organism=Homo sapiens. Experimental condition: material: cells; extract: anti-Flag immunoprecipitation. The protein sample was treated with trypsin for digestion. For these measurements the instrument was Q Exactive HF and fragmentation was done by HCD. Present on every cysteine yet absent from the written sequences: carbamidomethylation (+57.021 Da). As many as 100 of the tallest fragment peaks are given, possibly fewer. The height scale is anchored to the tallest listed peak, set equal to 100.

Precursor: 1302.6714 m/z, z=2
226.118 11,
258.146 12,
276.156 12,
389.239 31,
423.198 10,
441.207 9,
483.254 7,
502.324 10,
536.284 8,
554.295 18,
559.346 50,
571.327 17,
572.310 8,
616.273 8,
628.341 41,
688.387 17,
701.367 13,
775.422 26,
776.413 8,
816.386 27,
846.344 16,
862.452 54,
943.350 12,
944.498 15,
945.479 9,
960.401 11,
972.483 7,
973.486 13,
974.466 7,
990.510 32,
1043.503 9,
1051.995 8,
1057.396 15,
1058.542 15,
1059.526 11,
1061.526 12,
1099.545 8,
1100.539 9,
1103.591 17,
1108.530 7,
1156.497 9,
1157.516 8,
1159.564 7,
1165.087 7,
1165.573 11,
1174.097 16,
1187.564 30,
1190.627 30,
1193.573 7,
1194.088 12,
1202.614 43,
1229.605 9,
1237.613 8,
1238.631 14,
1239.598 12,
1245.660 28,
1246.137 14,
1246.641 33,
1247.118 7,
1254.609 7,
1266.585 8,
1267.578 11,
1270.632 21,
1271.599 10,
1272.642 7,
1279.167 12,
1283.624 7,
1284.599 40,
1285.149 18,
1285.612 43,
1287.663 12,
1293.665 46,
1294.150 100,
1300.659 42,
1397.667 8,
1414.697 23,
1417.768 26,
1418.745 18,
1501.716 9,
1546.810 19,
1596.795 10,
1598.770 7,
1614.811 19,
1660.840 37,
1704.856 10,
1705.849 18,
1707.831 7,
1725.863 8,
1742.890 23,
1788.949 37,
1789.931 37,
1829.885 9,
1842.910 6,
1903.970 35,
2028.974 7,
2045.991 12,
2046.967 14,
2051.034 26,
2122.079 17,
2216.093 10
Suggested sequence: LSGPQAFDKNEINSLQSSEGLLEK
How sure: near certain, 99%
Mods: none; Elemental formula: C112H182N30O41; Error: +7.8 ppm; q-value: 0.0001; Species: Homo sapiens; Observed mass: 2603.328 Da
Peak annotations: 276.16 y2; 389.24 y3; 502.32 y4; 559.35 y5; 688.39 y6; 775.42 y7; 862.45 y8; 990.51 y9; 1103.59 y10; 1190.63 y11; 1417.77 y13; 1546.81 y14; 1660.84 y15; 1788.95 y16; 1903.97 y17; 2051.03 y18; 2122.08 y19; 1061.53 y19 2+; 1174.10 y21 2+; 1202.61 y22 2+; 1246.14 y23 2+; 258.15 b3; 483.25 b5; 554.30 b6; 701.37 b7; 816.39 b8; 944.50 b9; 1058.54 b10; 1187.56 b11; 1300.66 b12; 1414.70 b13; 1501.72 b14; 1614.81 b15; 1742.89 b16; 1829.89 b17; 2045.99 b19; 1052.00 b20 2+; 2216.09 b21; 1108.53 b21 2+; 1165.09 b22 2+; 1229.61 b23 2+; 972.48 y9-H2O; 973.49 y9-NH3; 1287.66 y12-NH3; 1165.57 y21-NH3 2+; 1194.09 y22-NH3 2+; 1237.61 y23-NH3 2+; 536.28 b6-H2O; 1283.62 b12-NH3; 1397.67 b13-NH3; 1596.80 b15-H2O; 1725.86 b16-NH3; 2028.97 b19-NH3; 1043.50 b20-NH3 2+; 1099.55 b21-H2O 2+; 1293.67 precursor-H2O 2+; 1294.15 precursor-NH3 2+; 226.12 PQ internal; 1246.64 y23 2+ M+1